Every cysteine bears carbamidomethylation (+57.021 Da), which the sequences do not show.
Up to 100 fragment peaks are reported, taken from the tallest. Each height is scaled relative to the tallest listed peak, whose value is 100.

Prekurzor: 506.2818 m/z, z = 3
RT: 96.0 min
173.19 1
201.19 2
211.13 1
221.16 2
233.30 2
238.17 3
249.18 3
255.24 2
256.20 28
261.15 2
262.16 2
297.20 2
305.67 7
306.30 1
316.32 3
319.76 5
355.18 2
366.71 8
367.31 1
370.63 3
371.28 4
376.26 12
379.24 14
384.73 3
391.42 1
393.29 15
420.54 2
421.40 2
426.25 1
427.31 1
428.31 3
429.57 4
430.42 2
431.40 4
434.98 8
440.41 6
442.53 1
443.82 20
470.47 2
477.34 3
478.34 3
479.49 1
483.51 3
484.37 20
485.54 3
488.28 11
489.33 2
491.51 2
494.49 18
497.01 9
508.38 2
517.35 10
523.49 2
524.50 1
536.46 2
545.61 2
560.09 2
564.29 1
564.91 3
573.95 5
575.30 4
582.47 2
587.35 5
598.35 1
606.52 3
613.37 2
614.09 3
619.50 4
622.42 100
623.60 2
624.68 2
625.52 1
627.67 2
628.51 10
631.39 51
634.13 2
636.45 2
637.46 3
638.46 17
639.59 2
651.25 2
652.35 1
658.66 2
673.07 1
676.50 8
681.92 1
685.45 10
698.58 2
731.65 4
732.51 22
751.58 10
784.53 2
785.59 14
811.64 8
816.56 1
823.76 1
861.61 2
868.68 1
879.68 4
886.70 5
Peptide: FNR(+10)PIFTFIDTK(+8)
Certainty: very high, 99%
Competing matches: none found
Calculated mass: 1515.8205 Da; Precursor error: +2.0 ppm; Matched intensity: 62%; From protein: Acetyl-coenzyme A carboxylase carboxyl transferase subunit alpha (accA, A6QHN4); Residues: 146-157; Stretches of unproven order: T11-K12
Peaks accounted for: y2 256.20, b5^2 319.76, y6^2 366.71, y3 371.28, b6^2 393.29, b3 428.31, b7-H2O^2 434.98, y7^2 440.41, b7^2 443.82, y4 484.37, y4 iso1 485.54, y8^2 497.01, b8^2 517.35, b9^2 573.95, b10-H2O^2 622.42, y10^2 628.51, y5 631.39, b5 638.46, b5 iso1 639.59, y11^2 685.45, y6 732.51, b6 785.59, y7 879.68, b7 886.70

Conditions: The biological material was derived from Staphylococcus aureus subsp. aureus str. Newman. Cleavage enzyme: trypsin. MS/MS fragmentation: CID. Fragment m/z values are accurate only to about 0.5.